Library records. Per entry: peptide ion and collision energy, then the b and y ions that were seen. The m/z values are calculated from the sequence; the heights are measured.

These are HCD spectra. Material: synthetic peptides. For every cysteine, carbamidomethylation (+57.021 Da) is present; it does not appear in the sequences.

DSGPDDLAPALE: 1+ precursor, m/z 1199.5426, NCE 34
148.060 : 5 <y1>
261.145 : 39 <y2>
332.182 : 6 <y3>
357.140 : 14 <b4>
429.234 : 100 <y4>
472.167 : 21 <b5>
500.271 : 22 <y5>
587.194 : 10 <b6>
700.278 : 11 <b7>
771.316 : 13 <b8>
868.368 : 2 <b9>
939.405 : 2 <b10>

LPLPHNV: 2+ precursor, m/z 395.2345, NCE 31
118.086 : 2 <y1>
211.144 : 29 <b2>
232.129 : 8 <y2>
338.692 : 27 <y6++>
369.188 : 36 <y3>
466.241 : 100 <y4>
579.325 : 13 <y5>
676.378 : 13 <y6>

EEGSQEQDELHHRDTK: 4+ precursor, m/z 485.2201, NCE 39
147.113 : 37 <y1>
248.160 : 67 <y2>
259.092 : 20 <b2>
316.114 : 5 <b3>
328.677 : 14 <y5++>
363.187 : 11 <y3>
397.207 : 51 <y6++>
403.146 : 5 <b4>
453.749 : 25 <y7++>
518.270 : 26 <y8++>
519.289 : 37 <y4>
531.205 : 5 <b5>
575.784 : 40 <y9++>
639.813 : 12 <y10++>
656.347 : 100 <y5>
704.334 : 19 <y11++>
768.363 : 6 <y12++>
793.406 : 49 <y6>
906.490 : 15 <y7>

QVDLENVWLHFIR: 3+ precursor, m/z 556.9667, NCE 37
175.119 : 33 <y1>
228.134 : 4 <b2>
286.669 : 30 <y4++>
288.203 : 13 <y2>
343.161 : 12 <b3>
343.211 : 9 <y5++>
435.271 : 49 <y3>
456.245 : 2 <b4>
485.785 : 6 <y7++>
542.806 : 5 <y8++>
572.330 : 100 <y4>
607.327 : 5 <y9++>
663.870 : 2 <y10++>
685.414 : 77 <y5>
721.383 : 2 <y11++>
798.399 : 1 <b7>
871.494 : 86 <y6>
970.562 : 14 <y7>
1084.605 : 12 <y8>
1213.648 : 5 <y9>

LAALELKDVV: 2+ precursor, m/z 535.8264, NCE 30
118.086 : 37 <y1>
185.128 : 100 <b2>
217.155 : 5 <y2>
256.166 : 59 <b3>
369.250 : 8 <b4>
408.247 : 4 <y7++>
427.753 : 11 <b8++>
460.277 : 19 <y4>
498.292 : 9 <b5>
573.361 : 27 <y5>
611.376 : 6 <b6>
702.403 : 46 <y6>
815.487 : 24 <y7>
854.498 : 43 <b8>
886.524 : 45 <y8>
953.567 : 23 <b9>
957.562 : 16 <y9>

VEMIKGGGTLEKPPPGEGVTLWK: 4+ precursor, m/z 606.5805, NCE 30
147.113 : 14 <y1>
229.118 : 62 <b2>
333.192 : 21 <y2>
360.159 : 7 <b3>
446.276 : 6 <y3>
473.243 : 4 <b4>
493.769 : 6 <y9++>
542.295 : 19 <y10++>
547.324 : 24 <y4>
589.321 : 3 <y17+++>
590.822 : 100 <y11++>
646.392 : 5 <y5>
651.026 : 34 <y19+++>
654.869 : 12 <y12++>
670.866 : 3 <b13++>
688.721 : 16 <y20+++>
703.414 : 22 <y6>
715.381 : 3 <b7>
719.392 : 8 <y13++>
732.401 : 67 <y21+++>
772.402 : 6 <b8>
775.415 : 44 <y22+++>
796.429 : 8 <b16++>
826.456 : 3 <y15++>
832.456 : 3 <y7>
873.450 : 6 <b9>
883.478 : 5 <y17++>
889.478 : 21 <y8>
911.989 : 30 <y18++>
976.036 : 14 <y19++>
986.534 : 20 <b10>
1083.583 : 21 <y10>
1115.577 : 3 <b11>
1180.636 : 33 <y11>
1243.672 : 2 <b12>

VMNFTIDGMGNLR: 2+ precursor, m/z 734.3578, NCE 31
175.119 : 21 <y1>
231.116 : 34 <b2>
288.203 : 5 <y2>
345.159 : 55 <b3>
402.246 : 4 <y3>
459.267 : 18 <y4>
492.228 : 5 <b4>
590.308 : 8 <y5>
593.275 : 5 <b5>
647.329 : 88 <y6>
762.356 : 98 <y7>
875.440 : 69 <y8>
976.488 : 100 <y9>
1123.556 : 43 <y10>
1237.599 : 52 <y11>
1368.640 : 6 <y12>

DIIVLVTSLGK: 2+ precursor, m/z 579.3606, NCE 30
204.134 : 7 <y2>
229.118 : 80 <b2>
317.218 : 7 <y3>
342.202 : 58 <b3>
404.250 : 13 <y4>
441.271 : 23 <b4>
465.305 : 2 <y9++>
505.298 : 28 <y5>
554.355 : 5 <b5>
604.366 : 46 <y6>
653.423 : 2 <b6>
717.451 : 100 <y7>
816.519 : 90 <y8>
929.603 : 57 <y9>